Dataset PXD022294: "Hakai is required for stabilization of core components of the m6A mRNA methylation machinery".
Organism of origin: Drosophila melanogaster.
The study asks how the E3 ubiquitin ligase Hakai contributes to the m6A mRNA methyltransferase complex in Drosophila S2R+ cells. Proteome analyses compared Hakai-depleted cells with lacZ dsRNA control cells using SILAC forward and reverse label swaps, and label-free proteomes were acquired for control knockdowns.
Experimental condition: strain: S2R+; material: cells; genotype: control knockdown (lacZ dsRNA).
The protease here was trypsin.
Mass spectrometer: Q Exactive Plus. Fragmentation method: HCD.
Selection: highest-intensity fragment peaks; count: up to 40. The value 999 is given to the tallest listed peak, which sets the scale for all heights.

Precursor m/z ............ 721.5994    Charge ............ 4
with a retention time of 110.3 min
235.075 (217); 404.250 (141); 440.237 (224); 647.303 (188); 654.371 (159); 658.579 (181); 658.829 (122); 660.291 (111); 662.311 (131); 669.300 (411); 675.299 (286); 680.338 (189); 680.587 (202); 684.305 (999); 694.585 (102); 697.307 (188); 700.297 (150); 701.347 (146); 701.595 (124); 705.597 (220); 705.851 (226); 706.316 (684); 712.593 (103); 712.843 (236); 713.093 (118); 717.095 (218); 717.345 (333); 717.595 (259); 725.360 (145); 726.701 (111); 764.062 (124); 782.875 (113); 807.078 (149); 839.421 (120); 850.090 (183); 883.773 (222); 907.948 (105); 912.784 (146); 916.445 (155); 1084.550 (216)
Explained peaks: [(235.075, "b2"), (440.237, "y3"), (654.371, "y5"), (705.597, "parent-CH4SO(4+)"), (705.851, "parent-CH4SO(4+) 13C"), (717.095, "parent-H2O(4+)"), (717.345, "parent-NH3(4+)"), (717.595, "parent-NH3(4+) 13C"), (725.360, "y13(2+)"), (764.062, "y20(3+)"), (782.875, "y14(2+)"), (807.078, "y21(3+)"), (839.421, "y15(2+)"), (850.090, "y22(3+)"), (883.773, "y23(3+)"), (907.948, "y16(2+)"), (912.784, "y24(3+)"), (1084.550, "y10")]
Interpretation: M[Oxidation]STEELSKFHLDDHLGGTSQTIHQR, very high
Formula: C121H191N37O43S; Error: +2.3 ppm; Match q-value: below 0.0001; Protein match: Paired amphipathic helix protein Sin3a (Sin3A, A0A0B4K765); Organism: Drosophila melanogaster; Measured neutral mass: 2882.368 Da; Stretches of unproven order: L6-F9, D13-L15, G16-Q20, T21-I22, H23-R25